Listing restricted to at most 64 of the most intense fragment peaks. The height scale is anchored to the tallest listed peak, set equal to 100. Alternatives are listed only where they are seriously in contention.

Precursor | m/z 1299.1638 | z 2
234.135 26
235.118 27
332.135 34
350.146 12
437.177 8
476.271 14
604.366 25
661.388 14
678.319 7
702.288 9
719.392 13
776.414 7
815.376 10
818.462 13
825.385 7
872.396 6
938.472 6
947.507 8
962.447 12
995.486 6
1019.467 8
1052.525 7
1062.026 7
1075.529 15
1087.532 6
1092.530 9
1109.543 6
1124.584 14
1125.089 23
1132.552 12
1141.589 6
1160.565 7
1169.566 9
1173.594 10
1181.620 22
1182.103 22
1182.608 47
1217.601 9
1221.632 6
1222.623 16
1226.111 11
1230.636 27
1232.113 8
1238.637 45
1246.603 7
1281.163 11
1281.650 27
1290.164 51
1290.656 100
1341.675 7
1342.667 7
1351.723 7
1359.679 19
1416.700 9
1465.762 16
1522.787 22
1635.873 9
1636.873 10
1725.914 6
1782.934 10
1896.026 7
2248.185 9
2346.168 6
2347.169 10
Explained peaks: y_4 (476.271), y_5 +K (604.366), y_6 +D (719.392), y_7 +V (818.462), y_8 +E (947.507), y_9 +H[Carbamidomethyl] (1141.589), y_10 +P (1238.637), y_11 +L (1351.723), y_12 +N (1465.762), y_13 +G (1522.787), y_14 +I (1635.873), y_15 +F (1782.934), y_16 +L (1896.026), y_19 +SHQ (2248.185), y_19(2+) (1124.584), y_20(2+) +D (1182.103), y_21(2+) +P (1230.636), b_2 +HP (235.118), b_3 +D (350.146), b_4 +S (437.177), b_6 +HQ (702.288), b_7 +L (815.376), b_8 +F (962.447), b_9 +I (1075.529), b_10 +G (1132.552), b_11 +N (1246.603), b_12 +L (1359.679), b_20(2+) (1169.566), b_21(2+) +L (1226.111), y_20-NH3 (2346.168), y_20-NH3(2+) (1173.594), b_3-H2O (332.135), b_12-H2O (1341.675), b_12-NH3 (1342.667), b_18-H2O(2+) (1052.525), b_20-H2O(2+) (1160.565), b_21-NH3(2+) (1217.601), precursor-H2O(2+) (1290.164), precursor-NH3(2+) (1290.656), int. PDSHQL (678.319), y_19(2+) iso1 (1125.089), y_20(2+) iso1 (1182.608), y_14 iso1 (1636.873), y_20-NH3 iso1 (2347.169)
Rank 1: HPDSHQLFIGNLPH[Carbamidomethyl]EVDKSELK (0.70)
Precursor neutral mass: 2596.313 Da

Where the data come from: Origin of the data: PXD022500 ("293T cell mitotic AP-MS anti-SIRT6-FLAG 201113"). The sample was obtained from Homo sapiens. Conditions of this sample: strain: HEK293T; material: cells; treatment: paclitaxel (mitotic arrest); time: mitosis; medium: DMEM with 10% fetal bovine serum; extract: anti-FLAG immunoprecipitation, in-gel digest. Proteins were digested with trypsin. The fragmentation method was HCD, and the measurements were made on Q Exactive HF.